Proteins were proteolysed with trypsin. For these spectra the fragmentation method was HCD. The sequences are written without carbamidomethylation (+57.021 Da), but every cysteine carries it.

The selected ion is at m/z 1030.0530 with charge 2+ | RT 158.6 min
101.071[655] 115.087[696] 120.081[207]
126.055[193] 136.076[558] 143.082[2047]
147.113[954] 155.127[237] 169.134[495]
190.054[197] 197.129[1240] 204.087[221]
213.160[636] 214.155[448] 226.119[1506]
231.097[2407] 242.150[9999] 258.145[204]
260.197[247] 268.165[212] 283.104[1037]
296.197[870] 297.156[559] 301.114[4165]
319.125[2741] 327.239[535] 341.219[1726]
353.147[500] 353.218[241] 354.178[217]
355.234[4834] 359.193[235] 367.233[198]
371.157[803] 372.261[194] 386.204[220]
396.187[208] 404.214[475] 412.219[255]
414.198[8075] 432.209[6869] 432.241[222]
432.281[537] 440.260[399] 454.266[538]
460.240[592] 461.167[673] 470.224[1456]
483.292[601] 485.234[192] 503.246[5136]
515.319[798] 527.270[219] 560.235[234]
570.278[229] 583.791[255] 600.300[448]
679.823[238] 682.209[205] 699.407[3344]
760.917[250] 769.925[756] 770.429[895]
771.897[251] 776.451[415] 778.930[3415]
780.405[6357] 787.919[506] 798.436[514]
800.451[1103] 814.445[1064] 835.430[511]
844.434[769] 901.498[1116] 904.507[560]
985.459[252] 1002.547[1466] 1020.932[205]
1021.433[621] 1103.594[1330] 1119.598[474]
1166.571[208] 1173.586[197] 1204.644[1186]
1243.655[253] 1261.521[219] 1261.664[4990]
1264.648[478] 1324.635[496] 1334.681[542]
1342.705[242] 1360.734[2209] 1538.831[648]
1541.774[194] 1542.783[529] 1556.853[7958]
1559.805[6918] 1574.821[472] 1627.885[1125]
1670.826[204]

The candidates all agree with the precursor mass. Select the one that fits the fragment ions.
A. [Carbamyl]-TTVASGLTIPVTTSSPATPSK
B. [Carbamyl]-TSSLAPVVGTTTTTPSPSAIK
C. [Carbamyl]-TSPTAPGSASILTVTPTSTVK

The answer is B.

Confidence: 99%
Interpreted peaks:
- 414.198: b4-18
- 1556.853: y16
- 432.209: b4
- 503.246: b5
- 1261.664: y13
- 301.114: b3-18
- 778.930: y16^2
- 699.407: y7
- 319.125: b3
- 1360.734: y14
- 1002.547: y10
- 1103.594: y11
- 197.129: internal PV
- 1204.644: y12
- 1627.885: y17
- 901.498: y9
- 800.451: y8
- 814.445: y17^2
- 147.113: y1
- 770.429: y16-18^2 13C
- 296.197: internal PVV
- 515.319: y5
- 769.925: y16-18^2
- 1538.831: y16-18
- 454.266: internal PVVGT
- 798.436: b8
- 169.134: internal PV-28
- 404.214: a4
- 600.300: b6
- 1243.655: y13-18
- 260.197: y2
- 353.218: internal PVVG
- 359.193: internal SSLA
- 268.165: internal APV
- 258.145: internal VGT
- 367.233: internal APVV
- 485.234: b5-18